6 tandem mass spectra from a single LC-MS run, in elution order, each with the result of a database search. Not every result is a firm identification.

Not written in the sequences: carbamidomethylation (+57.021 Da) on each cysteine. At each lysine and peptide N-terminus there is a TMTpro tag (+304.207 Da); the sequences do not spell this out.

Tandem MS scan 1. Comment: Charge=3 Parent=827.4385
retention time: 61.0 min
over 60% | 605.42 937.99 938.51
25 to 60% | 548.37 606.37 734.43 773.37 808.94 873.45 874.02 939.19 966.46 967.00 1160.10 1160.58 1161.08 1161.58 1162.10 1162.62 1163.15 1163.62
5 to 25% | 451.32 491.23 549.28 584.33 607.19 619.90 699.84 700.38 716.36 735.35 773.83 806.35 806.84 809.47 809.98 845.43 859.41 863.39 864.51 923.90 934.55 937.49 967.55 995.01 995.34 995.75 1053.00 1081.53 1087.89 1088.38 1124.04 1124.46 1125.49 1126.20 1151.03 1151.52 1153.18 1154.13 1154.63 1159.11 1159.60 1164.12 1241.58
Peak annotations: -
Candidate: no reliable match

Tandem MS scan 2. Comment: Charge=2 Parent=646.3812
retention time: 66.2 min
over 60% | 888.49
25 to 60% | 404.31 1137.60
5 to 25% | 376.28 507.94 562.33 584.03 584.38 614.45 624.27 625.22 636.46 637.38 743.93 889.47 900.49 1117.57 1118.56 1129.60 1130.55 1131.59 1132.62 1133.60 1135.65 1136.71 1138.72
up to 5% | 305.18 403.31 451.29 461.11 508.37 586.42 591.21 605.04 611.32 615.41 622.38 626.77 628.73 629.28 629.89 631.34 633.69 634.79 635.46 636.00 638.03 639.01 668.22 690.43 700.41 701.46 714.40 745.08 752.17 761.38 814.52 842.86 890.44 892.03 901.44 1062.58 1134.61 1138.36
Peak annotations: 376.28 a1; 404.31 b1; 586.42 a3; 591.21 y5; 614.45 b3; 615.41 b3 13C; 637.38 precursor-18(2+); 814.52 b5; 888.49 y8; 889.47 y8 13C; 1117.57 b8; 1118.56 b8 13C
Candidate: VPISLSTDR (80%)

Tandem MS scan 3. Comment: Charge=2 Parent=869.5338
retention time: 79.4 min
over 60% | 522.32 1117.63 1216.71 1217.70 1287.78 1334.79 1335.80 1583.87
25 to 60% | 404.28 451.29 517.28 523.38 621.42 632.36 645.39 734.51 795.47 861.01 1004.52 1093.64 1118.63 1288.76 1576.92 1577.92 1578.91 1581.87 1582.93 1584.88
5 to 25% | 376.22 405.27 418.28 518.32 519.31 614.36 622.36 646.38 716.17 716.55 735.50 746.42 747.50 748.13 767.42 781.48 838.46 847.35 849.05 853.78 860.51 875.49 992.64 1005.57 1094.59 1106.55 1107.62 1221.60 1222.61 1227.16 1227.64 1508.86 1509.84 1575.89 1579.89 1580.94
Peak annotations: 376.22 a1; 404.28 b1; 405.27 b1 13C; 451.29 y1; 517.28 b2; 518.32 b2 13C; 522.32 y2; 523.38 y2 13C; 746.42 y4-18; 747.50 y4-17; 861.01 precursor-18(2+); 875.49 y5-18; 1216.71 b8; 1217.70 b8 13C; 1221.60 y8; 1222.61 y8 13C; 1287.78 b9; 1288.76 b9 13C; 1334.79 y9
Candidate: VLSLQEEIAK (35%)

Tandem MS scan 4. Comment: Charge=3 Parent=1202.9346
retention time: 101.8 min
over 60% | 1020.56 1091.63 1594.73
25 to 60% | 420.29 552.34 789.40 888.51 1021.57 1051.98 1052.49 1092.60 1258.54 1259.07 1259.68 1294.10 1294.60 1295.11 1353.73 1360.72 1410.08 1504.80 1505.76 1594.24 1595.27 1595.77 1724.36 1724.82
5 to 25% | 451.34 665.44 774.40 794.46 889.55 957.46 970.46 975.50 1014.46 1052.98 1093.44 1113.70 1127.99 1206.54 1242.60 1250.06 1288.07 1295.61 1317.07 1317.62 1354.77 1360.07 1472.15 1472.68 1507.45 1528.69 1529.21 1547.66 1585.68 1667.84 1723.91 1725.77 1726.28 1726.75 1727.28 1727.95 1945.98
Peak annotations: -
Candidate: unassigned

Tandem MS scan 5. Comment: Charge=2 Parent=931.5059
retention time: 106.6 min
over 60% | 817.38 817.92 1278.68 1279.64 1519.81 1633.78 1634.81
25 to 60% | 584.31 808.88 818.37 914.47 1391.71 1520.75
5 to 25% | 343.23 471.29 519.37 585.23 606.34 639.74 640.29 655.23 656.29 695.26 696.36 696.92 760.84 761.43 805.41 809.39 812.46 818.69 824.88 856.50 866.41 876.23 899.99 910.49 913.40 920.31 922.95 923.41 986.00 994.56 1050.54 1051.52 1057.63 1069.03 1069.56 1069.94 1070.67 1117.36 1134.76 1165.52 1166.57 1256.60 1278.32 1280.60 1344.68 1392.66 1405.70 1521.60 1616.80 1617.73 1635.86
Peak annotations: -
Candidate: none found

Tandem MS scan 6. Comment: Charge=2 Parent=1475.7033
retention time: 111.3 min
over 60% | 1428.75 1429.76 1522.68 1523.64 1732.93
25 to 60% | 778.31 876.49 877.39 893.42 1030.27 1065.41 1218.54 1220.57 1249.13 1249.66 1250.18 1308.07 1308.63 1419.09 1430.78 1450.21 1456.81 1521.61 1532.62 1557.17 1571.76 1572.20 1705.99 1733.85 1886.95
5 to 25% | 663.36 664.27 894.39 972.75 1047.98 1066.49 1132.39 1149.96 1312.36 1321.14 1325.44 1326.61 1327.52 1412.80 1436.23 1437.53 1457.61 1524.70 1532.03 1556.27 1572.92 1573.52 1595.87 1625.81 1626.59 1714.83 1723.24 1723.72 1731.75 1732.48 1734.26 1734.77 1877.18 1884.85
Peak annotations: -
Candidate: unidentified

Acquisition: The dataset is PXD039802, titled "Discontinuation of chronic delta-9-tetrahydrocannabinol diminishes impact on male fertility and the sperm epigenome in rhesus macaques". Sample: Macaca mulatta. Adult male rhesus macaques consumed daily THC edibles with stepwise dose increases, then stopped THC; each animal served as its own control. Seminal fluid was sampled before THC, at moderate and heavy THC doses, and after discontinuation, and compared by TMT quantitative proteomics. The sample: run type: fraction series; material: seminal fluid; mixed conditions: pre-THC, moderate THC, heavy THC and post-discontinuation samples plus pooled reference. Proteolysis: trypsin. The mass spectrometer was Orbitrap Fusion. Fragment masses are of low resolution, good to about 0.5 m/z.